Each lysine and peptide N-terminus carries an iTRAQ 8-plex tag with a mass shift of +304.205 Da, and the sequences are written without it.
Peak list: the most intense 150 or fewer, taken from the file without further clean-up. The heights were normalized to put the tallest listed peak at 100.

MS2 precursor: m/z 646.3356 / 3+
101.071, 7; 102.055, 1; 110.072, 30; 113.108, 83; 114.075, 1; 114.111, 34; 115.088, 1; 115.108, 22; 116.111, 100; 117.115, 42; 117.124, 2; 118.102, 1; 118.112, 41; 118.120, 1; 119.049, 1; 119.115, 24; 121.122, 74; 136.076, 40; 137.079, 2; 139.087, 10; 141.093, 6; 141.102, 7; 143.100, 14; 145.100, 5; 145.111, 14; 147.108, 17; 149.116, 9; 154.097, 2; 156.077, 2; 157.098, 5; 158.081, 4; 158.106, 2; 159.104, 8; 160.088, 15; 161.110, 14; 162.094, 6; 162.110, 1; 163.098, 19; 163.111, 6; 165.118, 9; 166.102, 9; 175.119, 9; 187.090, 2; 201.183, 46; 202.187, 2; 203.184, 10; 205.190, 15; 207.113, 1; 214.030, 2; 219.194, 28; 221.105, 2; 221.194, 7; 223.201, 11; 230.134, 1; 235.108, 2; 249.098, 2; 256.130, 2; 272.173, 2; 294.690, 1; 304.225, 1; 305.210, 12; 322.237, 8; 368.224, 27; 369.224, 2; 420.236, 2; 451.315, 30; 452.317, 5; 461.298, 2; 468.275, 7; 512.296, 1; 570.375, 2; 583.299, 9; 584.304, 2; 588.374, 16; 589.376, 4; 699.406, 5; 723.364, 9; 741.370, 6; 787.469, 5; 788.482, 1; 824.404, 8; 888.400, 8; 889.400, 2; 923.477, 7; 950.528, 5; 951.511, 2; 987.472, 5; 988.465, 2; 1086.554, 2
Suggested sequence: YDGTM(ox)VYAQHK (confident)
Theoretical neutral mass: 1935.9974 Da | Explained intensity: 63% | Species: Acanthochromis polyacanthus | Observed mass: 1935.985 Da
Assigned peaks:
- 101.071: imm(Q)
- 110.072: imm(H)
- 113.108: reporter ion
- 114.111: reporter ion
- 115.108: reporter ion
- 116.111: reporter ion
- 117.115: reporter ion
- 118.102: reporter ion
- 118.112: reporter ion
- 118.120: reporter ion
- 119.115: reporter ion
- 121.122: reporter ion
- 136.076: imm(Y)
- 137.079: imm(Y)+i
- 294.690: y2(2+)
- 305.210: tag ion
- 451.315: y1
- 452.317: y1+i
- 468.275: b1
- 583.299: b2
- 584.304: b2+i
- 588.374: y2
- 589.376: y2+i
- 699.406: y3-NH3
- 723.364: b4-H2O
- 741.370: b4
- 787.469: y4
- 824.404: b5-CH4SO
- 888.400: b5
- 889.400: b5+i
- 923.477: b6-CH4SO
- 950.528: y5
- 987.472: b6

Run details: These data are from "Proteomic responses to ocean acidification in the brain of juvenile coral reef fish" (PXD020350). Sample origin: Acanthochromis polyacanthus. Whole brain proteins from AllPrep flow-through, acetone precipitated, urea lysis, trypsin digestion, Sep-Pak desalting, iTRAQ 8-plex labelling of pooled samples, SCX fractionation into 15 fractions, nanoLC-MS/MS on Q Exactive HF, positive mode, top-10 HCD, three technical replicates. Proteins were proteolysed with trypsin. The mass spectrometer was Q Exactive HF.